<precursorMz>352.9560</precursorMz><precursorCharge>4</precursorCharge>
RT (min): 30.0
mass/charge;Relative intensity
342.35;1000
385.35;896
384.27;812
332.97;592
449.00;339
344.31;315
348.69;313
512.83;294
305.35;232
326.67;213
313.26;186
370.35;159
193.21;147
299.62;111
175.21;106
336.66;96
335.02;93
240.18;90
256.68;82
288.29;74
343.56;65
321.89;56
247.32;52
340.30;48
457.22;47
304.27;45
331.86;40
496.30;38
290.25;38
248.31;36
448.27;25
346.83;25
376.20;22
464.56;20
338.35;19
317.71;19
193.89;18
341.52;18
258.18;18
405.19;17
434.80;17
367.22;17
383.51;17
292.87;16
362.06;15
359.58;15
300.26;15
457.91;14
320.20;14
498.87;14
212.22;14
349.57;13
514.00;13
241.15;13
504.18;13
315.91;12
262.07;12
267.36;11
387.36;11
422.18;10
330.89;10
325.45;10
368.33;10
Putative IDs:
- [TMT6plex]-RFPHEQPLR, 99%
PTMs: a TMT 6/10/11-plex tag on the N-terminus
Error: +0.8 ppm
Matched intensity: 53%
Bond coverage: 5 of 8
From protein: Large ribosomal subunit protein mL38 (Mrpl38, Q8K2M0)
Organism: Mus musculus
Neutral mass: 1407.795 Da
Residues the ladder does not order: R1-H4
Matched peaks:
m/z 175.21: y1
m/z 193.21: y3²⁺
m/z 288.29: y2
m/z 321.89: y5²⁺
m/z 342.35: b6³⁺ or y8³⁺
m/z 348.69: precursor-H2O⁴⁺
m/z 384.27: b4²⁺
m/z 385.35: y3
m/z 449.00: b5²⁺

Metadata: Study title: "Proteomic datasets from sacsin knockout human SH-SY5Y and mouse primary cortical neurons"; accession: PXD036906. Source species: Mus musculus. Proteins were subjected to digestion with trypsin. Fragmentation: CID. Fragment tolerance: 0.5 m/z.